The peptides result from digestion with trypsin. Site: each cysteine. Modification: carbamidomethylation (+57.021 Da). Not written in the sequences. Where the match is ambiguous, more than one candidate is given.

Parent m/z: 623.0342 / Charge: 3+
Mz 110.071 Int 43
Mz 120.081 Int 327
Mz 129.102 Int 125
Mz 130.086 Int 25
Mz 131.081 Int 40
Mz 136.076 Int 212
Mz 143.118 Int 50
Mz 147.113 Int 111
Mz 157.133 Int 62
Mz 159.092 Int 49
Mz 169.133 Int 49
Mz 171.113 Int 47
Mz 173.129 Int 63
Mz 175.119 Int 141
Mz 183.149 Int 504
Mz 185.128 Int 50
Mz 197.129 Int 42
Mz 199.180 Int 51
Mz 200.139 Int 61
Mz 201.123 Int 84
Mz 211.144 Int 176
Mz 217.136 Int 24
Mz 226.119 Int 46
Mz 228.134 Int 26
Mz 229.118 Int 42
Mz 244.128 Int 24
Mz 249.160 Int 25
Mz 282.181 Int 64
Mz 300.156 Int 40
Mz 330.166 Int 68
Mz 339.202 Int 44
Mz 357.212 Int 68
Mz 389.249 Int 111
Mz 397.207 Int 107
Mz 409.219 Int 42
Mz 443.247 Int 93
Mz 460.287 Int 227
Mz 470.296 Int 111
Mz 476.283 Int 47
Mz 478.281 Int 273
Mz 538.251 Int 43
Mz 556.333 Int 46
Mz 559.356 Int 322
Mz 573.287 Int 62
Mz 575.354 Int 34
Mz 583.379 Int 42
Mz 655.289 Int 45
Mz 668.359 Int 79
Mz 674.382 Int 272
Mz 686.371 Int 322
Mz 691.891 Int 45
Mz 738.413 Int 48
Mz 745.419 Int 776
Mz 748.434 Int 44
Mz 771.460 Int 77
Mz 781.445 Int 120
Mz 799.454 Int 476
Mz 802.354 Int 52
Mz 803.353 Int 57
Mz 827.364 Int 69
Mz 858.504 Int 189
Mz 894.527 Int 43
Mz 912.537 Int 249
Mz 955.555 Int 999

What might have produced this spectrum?
DKLISEIIPLADVAITR
Confidence: 99%
Also possible: none in contention

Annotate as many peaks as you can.
175.119	y1
389.249	y3
460.287	y4
559.356	y5
674.382	y6
745.419	y7
858.504	y8
955.555	y9
478.281	y9++
244.128	b2
357.212	b3
470.296	b4
686.371	b6
799.454	b7
912.537	b8
226.119	b2-H2O
339.202	b3-H2O
668.359	b6-H2O
781.445	b7-H2O
894.527	b8-H2O
771.460	a7
143.118	internal VA-CO
157.133	internal LA-CO
171.113	internal VA
173.129	internal IS-CO
183.149	internal IP-CO
185.128	internal LA
201.123	internal IS
211.144	internal IP
282.181	internal PLA
300.156	internal LAD
330.166	internal ISE
397.207	internal PLAD
443.247	internal LISE

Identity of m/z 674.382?
The ion at m/z 674.382 is y6, corresponding to the last 6 residues (DVAITR), charge 1+.

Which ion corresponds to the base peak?
That peak, m/z 955.555, is y9: the last 9 residues (PLADVAITR), charge 1+.